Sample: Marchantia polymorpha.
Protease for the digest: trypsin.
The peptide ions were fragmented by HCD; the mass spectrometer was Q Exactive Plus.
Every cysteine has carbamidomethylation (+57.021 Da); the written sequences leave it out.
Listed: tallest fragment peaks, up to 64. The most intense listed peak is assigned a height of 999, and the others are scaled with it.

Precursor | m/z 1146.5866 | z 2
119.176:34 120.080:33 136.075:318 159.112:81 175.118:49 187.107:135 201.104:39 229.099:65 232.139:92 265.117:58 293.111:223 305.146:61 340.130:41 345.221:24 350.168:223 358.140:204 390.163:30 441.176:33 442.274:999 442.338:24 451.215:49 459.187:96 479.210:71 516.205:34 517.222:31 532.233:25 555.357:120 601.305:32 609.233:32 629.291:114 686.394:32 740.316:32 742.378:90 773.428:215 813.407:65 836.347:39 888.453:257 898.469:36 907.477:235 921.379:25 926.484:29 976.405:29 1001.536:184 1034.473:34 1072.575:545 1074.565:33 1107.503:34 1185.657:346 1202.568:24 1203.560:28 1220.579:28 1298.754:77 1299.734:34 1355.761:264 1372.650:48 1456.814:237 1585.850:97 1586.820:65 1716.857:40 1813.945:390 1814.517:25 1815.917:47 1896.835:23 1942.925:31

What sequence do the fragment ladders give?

The neutral mass is 2291.159 Da for the 2+ precursor at m/z 1146.5866.

From a start of water plus a proton (19.018), the y ions read from the C-terminal end:
y1 175.118: +156.100 = R
y2 232.139: +57.021 = G
y3 345.221: +113.082 = L/I
y4 442.274: +97.053 = P
y5 555.357: +113.083 = L/I
y6 686.394: +131.037 = M
y7 773.428: +87.034 = S
y8 888.453: +115.025 = D
y9 1001.536: +113.083 = L/I
y10 1072.575: +71.039 = A
y11 1185.657: +113.082 = L/I
y13 1355.761: +170.104 = possibly A + V, or G + L/I (order not shown)
y14 1456.814: +101.053 = T
y15 1585.850: +129.036 = perhaps E
y17 1813.945: +228.095 = possibly D + L/I, or E + V, or M + P, or N + N (order not shown)
From: last y ion; to: whole peptide (MH+); difference: 478.22 = a gap, not read here

From the N-terminus, the b series, with one proton (1.007) as its origin:
b2 187.107: +186.100 = possibly S + V (order not shown)
b3 350.168: +163.061 = Y
b4 479.210: +129.042 = E
b ion 836.347: +357.137 = a gap, not read here
b ion 1107.503: +271.156 = a gap, not read here
b ion 1220.579: +113.076 = L/I

The steps fix [gap 186.100]YE[gap 228.095][gap 129.036]T[gap 170.104]LALDSMLPLGR, where a mass stands for residues that they leave open. Read L as L or I.

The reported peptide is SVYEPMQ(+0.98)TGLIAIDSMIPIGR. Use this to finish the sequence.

The gap of 186.100 is SV, calculated 186.100.
The gap of 228.095 is PM, calculated 228.093.
The gap of 129.036 is Q(+0.98), calculated 129.043.
The gap of 170.104 is GL, calculated 170.106.
Calculated mass 2291.154 Da; observed 2291.159 Da.

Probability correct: 99%
What each peak is: y(1) +R at 175.118; y(2) +G at 232.139; y(3) +I at 345.221; y(4) +P at 442.274; y(5) +I at 555.357; y(6) +M at 686.394; y(7) +S at 773.428; y(8) +D at 888.453; y(9) +I at 1001.536; y(10) +A at 1072.575; y(11) +I at 1185.657; y(13) +GL at 1355.761; y(14) +T at 1456.814; y(15) +Q(+0.98) at 1585.850; y(17) +PM at 1813.945; y(17)(2+) at 907.477; b(2) +SV at 187.107; b(3) +Y at 350.168; b(4) +E at 479.210; b(7) +PMQ(+0.98) at 836.347; b(10) +TGL at 1107.503; b(11) +I at 1220.579; y(17)-18(2+) at 898.469; b(9)-18 at 976.405; b(11)-18 at 1202.568; b(11)-17 at 1203.560; a(2) at 159.112; a(4) at 451.215; PM-28 internal at 201.104; PM internal at 229.099; YE-28 internal at 265.117; YE internal at 293.111; EPM-18 internal at 340.130; EPM internal at 358.140; YEP internal at 390.163; PMQ(+0.98)T internal at 459.187; PMQ(+0.98)TG internal at 516.205; PMQ(+0.98)TGL internal at 629.291; imm Y at 136.075